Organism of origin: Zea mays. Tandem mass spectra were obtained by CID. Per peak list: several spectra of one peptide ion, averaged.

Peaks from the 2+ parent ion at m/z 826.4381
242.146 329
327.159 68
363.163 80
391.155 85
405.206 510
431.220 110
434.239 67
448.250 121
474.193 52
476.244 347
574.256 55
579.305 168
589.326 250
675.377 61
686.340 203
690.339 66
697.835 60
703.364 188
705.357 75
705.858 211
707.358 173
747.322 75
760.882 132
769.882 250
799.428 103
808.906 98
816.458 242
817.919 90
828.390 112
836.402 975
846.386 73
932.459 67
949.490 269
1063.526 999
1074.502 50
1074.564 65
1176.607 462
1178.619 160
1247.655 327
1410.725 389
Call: IQYALNIEQFDVAK
Estimated probability: 99%
Modifications: none; Formula: C76H118N18O23; Explained intensity: 86%; Bond coverage: 9 of 13; Residues whose order the peaks leave open: F10-K14
Peak labels: 242.15 = b2 | 363.16 = int. QYA | 391.16 = int. QFD | 405.21 = b3 | 448.25 = a4 | 476.24 = b4 | 579.31 = y5 | 589.33 = b5 | 675.38 = a6 | 686.34 = b6-NH3 | 690.34 = y6-NH3 | 703.36 = b6 | 705.86 = y12 2+ | 707.36 = y6 | 760.88 = y13-H2O 2+ | 769.88 = y13 2+ | 799.43 = b7-NH3 | 816.46 = b7 | 817.92 = precursor-NH3 2+ | 836.40 = y7 | 932.46 = y8-NH3 | 949.49 = y8 | 1063.53 = y9 | 1176.61 = y10 | 1247.66 = y11 | 1410.73 = y12